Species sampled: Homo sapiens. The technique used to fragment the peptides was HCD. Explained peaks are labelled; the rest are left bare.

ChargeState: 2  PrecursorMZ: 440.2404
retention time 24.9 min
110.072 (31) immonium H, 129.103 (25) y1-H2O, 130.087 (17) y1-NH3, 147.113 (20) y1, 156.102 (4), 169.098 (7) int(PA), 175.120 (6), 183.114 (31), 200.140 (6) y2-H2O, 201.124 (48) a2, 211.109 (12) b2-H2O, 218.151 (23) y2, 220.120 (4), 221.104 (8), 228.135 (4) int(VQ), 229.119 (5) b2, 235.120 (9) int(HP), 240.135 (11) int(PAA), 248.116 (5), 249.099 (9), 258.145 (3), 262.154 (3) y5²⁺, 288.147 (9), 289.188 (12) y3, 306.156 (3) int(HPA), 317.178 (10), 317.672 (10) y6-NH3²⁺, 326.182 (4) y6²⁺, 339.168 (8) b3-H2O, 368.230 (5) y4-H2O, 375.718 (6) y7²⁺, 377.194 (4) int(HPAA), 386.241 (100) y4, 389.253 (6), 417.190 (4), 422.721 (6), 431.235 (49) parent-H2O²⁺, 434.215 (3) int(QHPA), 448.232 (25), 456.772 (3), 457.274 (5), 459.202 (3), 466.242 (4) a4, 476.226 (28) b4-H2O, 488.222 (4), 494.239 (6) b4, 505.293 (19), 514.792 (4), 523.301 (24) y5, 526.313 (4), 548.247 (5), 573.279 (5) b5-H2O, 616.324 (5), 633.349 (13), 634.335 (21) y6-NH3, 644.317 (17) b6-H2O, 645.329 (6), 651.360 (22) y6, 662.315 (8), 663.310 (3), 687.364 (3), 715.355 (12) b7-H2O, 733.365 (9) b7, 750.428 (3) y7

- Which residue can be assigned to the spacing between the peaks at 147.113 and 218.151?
  The peaks are 71.038 apart, matching alanine (A) with residue mass 71.037.

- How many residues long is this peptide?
  Residue count: 8.

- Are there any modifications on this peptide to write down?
  Yes, the peptide carries deamidation on Q1.

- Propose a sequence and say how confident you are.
  Q[Deamidated]VQHPAAK - confident, 99%

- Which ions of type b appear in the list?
  b2, b4 and b7.

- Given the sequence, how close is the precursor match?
  Theory gives m/z 440.2378; the error is then +5.9 ppm.

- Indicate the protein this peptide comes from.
  T-complex protein 1 subunit gamma (CCT3, P49368), residues 71 to 78.